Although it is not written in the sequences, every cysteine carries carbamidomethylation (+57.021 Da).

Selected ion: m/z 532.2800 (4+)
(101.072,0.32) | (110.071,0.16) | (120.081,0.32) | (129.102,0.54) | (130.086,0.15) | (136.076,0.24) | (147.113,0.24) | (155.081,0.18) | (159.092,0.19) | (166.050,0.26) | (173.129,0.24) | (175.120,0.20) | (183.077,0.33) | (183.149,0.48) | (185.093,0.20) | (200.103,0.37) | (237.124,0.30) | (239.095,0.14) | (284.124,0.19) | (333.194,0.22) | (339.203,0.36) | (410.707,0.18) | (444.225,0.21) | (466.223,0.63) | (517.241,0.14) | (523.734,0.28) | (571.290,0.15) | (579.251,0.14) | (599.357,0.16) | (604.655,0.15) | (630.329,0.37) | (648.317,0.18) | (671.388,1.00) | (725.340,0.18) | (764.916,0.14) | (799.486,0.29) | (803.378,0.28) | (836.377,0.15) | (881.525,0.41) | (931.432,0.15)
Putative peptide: AQDPGEPREHQPLPIQWK
Estimated probability: 90%
Modified residues: none | Chemical formula: C95H144N28O28 | Calculated monoisotopic mass: 2125.0705 Da | Precursor error: +9.6 ppm | Matched intensity: 48% | Protein's organism: Homo sapiens | Measured neutral mass: 2125.091 Da
Ion assignments: y(1) at 147.113; y(2) at 333.194; y(5) at 671.388; y(7) at 881.525; y(12)++ at 764.916; y(15)+++ at 604.655; b(2) at 200.103; y(1)-H2O at 129.102; y(1)-NH3 at 130.086; y(3)-NH3 at 444.225; b(2)-NH3 at 183.077; int. PGE at 284.124; int. QPL at 339.203; int. PREHQ at 648.317; imm(Q) at 101.072; imm(H) at 110.071; imm(W) at 159.092

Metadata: The sample derives from Homo sapiens. Experimental condition: material: peripheral blood mononuclear cells; treatment: inflammatory stimulation plus dexamethasone; extract: cytoplasmic proteins. Proteins were cut into peptides with trypsin. Ion dissociation was performed by HCD.